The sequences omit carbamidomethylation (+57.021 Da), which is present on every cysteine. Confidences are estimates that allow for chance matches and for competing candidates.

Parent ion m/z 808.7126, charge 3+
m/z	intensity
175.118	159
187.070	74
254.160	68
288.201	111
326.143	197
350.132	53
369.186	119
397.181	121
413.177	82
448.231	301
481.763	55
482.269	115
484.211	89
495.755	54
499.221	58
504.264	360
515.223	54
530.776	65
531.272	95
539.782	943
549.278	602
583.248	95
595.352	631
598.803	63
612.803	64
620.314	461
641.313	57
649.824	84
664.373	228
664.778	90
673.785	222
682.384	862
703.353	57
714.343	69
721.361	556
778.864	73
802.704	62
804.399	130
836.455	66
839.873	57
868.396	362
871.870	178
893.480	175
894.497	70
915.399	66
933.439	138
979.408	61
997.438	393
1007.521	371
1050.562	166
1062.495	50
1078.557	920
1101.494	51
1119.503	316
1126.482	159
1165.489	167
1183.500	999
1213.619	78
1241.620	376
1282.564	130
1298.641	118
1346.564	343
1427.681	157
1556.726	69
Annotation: none
ID: unassigned
Precursor neutral mass: 2423.116 Da

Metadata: Sample details: organism: Synechococcus; treatment: cyanophage infection. Enzyme used for proteolysis: trypsin. Spectra were recorded on Q Exactive using HCD fragmentation.